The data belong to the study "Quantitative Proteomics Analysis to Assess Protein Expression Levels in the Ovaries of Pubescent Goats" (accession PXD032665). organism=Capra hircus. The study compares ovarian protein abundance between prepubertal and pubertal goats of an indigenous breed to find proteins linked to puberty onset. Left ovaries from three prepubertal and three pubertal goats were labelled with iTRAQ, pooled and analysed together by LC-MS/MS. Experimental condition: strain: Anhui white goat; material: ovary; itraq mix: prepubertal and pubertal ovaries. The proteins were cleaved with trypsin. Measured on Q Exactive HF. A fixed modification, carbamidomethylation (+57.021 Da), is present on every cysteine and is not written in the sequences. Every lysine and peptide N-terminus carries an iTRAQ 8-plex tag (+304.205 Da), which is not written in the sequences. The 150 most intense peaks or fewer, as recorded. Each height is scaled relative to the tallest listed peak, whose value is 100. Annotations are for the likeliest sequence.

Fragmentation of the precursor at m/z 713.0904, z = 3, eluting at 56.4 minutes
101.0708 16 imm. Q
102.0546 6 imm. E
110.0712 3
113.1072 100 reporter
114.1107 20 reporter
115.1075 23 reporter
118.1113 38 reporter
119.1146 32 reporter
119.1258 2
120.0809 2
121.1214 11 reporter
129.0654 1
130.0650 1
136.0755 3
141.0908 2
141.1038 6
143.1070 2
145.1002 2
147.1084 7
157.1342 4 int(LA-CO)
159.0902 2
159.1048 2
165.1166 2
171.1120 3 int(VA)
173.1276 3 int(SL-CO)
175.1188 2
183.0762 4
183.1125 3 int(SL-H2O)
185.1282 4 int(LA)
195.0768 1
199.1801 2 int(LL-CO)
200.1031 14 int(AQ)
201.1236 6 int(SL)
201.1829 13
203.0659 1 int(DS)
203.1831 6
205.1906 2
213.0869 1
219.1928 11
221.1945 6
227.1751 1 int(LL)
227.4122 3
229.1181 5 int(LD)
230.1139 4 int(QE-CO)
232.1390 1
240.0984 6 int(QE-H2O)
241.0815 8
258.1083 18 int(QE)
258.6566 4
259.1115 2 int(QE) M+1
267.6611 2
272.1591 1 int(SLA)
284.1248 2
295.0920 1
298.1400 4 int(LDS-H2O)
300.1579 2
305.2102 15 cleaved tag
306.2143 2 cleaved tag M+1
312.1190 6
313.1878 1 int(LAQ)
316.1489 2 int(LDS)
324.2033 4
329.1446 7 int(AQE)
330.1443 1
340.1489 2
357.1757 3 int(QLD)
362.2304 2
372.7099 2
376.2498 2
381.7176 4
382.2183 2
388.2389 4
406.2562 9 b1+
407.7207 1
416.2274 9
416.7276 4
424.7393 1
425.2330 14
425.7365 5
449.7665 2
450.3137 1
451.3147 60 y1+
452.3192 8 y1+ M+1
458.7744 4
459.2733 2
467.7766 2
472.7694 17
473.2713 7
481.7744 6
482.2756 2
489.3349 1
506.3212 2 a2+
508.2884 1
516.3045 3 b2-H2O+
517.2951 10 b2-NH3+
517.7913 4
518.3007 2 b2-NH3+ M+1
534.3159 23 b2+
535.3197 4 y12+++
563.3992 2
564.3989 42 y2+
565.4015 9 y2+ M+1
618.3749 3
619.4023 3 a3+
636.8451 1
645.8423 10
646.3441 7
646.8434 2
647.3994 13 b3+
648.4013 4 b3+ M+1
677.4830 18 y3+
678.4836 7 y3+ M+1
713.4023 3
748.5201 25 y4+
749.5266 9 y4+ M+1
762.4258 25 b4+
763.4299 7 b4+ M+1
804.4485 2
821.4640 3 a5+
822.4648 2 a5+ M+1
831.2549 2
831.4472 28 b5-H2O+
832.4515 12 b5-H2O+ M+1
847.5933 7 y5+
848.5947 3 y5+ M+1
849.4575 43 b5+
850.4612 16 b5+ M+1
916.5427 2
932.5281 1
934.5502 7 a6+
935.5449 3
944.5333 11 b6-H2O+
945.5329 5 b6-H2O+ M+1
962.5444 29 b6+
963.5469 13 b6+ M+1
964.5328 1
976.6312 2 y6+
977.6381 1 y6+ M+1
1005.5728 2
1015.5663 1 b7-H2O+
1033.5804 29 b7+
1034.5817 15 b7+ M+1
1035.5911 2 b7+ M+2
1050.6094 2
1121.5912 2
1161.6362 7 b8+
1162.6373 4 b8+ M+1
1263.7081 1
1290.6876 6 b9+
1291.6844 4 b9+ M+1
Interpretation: TQLDSLAQEVALLK 0.99
Modifications: only the fixed ones | Chemical formula: C81[13C]14H165N23[15N]2O29 | Monoisotopic mass: 2136.2615 Da | Matched intensity: 77% | Measured neutral mass: 2136.249 Da | Order not shown by the fragments: none